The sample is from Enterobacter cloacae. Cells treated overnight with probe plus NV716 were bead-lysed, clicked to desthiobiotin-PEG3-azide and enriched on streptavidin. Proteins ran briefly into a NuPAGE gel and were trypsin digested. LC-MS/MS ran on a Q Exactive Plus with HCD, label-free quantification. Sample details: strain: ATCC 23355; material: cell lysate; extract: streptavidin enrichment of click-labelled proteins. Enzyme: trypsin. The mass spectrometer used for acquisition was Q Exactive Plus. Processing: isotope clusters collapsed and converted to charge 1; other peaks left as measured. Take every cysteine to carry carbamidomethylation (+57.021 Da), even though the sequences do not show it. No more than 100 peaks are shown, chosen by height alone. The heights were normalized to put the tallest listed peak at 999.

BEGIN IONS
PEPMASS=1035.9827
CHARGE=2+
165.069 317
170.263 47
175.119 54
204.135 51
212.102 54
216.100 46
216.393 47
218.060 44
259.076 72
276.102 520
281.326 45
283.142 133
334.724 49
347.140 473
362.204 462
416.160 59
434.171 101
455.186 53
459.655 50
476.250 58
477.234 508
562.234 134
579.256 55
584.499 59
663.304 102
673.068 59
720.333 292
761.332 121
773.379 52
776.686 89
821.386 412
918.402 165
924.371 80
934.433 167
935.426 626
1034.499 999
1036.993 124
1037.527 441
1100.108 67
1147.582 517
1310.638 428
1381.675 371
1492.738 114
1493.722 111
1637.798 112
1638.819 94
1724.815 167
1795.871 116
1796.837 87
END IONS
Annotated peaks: 204.135: y2 +GK, 362.204: y4 +GT, 477.234: y5 +N(+0.98), 663.304: y6 +W, 720.333: y7 +G, 821.386: y8 +T, 935.426: y9 +N, 1147.582: y11 +LV, 1310.638: y12 +Y, 1381.675: y13 +A, 1637.798: y16 +GAQ, 1724.815: y17 +S, 1795.871: y18 +A, 276.102: b2 +M(+15.99)Q, 347.140: b3 +A, 434.171: b4 +S, 562.234: b6 +GA, 761.332: b8 +QA, 918.402: y9-17, 212.102: b2-64, 259.076: b2-17, 283.142: b3-64, 416.160: b4-18, 216.100: int. NT, 476.250: int. QAYL
Shortlist:
1. M(+15.99)QASGAQAYLVNTGWN(+0.98)GTGK | very strong, 99%
Modifications: oxidation on M1 and deamidation on N16
Formula: C88H135N25O31S
Theoretical neutral mass: 2069.9477 Da
Share of listed intensity explained: 65%
Observed mass: 2069.951 Da
Order not fixed by the main ion series: M1-Q2, G5-A6, L10-V11, G17-T18, G19-K20